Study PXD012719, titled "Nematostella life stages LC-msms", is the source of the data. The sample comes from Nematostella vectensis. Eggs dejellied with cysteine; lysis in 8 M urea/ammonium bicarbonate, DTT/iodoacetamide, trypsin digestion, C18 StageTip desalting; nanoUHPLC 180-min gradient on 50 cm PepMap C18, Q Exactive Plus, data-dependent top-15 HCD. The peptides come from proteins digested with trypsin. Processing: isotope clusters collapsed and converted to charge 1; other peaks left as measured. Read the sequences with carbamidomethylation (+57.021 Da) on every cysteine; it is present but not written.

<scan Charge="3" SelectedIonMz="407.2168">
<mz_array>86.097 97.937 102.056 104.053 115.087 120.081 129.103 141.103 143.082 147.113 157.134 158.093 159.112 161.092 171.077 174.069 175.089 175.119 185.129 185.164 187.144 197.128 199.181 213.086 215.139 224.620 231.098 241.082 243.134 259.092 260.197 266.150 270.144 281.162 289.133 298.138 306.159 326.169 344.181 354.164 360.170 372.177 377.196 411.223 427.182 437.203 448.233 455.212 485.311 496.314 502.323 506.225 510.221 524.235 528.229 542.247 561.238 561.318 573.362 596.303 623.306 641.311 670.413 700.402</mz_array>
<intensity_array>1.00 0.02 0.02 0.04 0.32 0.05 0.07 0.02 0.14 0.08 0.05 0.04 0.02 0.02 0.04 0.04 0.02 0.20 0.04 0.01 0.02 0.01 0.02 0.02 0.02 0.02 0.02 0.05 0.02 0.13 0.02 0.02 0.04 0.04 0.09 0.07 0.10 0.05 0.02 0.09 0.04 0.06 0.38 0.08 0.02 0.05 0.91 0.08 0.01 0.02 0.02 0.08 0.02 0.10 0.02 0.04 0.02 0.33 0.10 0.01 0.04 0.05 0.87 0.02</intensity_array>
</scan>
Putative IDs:
1) EEITSVLAAMR [0.99]
Mods: none | Formula: C51H90N14O18S | Theoretical neutral mass: 1218.6278 Da | Error: +0.6 ppm | Protein match: 60S ribosomal protein L36 (NEMVEDRAFT_v1g191823, A7SNU0) | Protein's organism: Nematostella vectensis | Precursor neutral mass: 1218.629 Da | Residues whose order the peaks leave open: T4-V6
Identified fragments: y_1 at 175.119; y_2 at 306.159; y_3 at 377.196; y_4 at 448.233; y_4^2+ at 224.620; y_5 at 561.318; y_5^2+ at 281.162; b_2 at 259.092; b_3 at 372.177; y_1-NH3 at 158.093; y_2-NH3 at 289.133; y_3-NH3 at 360.170; b_2-H2O at 241.082; b_3-H2O at 354.164; b_4-H2O at 455.212; b_5-H2O at 542.247; b_6-H2O at 641.311; a_1 at 102.056; a_2 at 231.098; a_3 at 344.181; internal AA-CO at 115.087; internal AA at 143.082; internal LA-CO at 157.134; internal LA at 185.129; internal IT-CO at 187.144; internal IT-H2O at 197.128; internal IT at 215.139; internal EI at 243.134; L/I immonium at 86.097; M immonium at 104.053